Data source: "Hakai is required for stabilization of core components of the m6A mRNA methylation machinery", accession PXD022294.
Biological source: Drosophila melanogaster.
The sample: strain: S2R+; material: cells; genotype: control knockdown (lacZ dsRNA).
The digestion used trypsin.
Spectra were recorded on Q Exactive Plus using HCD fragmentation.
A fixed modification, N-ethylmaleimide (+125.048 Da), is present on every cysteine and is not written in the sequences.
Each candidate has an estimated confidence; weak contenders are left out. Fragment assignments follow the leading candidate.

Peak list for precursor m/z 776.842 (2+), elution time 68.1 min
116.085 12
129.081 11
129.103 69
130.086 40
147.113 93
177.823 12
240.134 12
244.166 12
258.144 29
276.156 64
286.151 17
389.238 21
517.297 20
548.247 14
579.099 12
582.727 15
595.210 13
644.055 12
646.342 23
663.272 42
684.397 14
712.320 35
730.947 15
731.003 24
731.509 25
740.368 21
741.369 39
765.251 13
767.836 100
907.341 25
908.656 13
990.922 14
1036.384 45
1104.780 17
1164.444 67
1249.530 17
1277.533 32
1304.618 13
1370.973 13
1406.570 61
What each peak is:
147.113 → y1 +K
276.156 → y2 +E
389.238 → y3 +L
517.297 → y4 +Q
646.342 → y5 +E
712.320 → y11^2
286.151 → b2 +ER
548.247 → b4 +FD
663.272 → b5 +D
907.341 → b7 +DE
1036.384 → b8 +E
1164.444 → b9 +Q
582.727 → b9^2
1277.533 → b10 +L
1406.570 → b11 +E
129.103 → y1-H2O
130.086 → y1-NH3
258.144 → y2-H2O
1249.530 → y10-H2O
767.836 → p-H2O^2
Leading candidate: ERFDDDEEQLEK, 0.99
Molecular formula: C64H97N17O28; Bonds covered: 9 of 11; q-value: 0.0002; Taxon: Drosophila melanogaster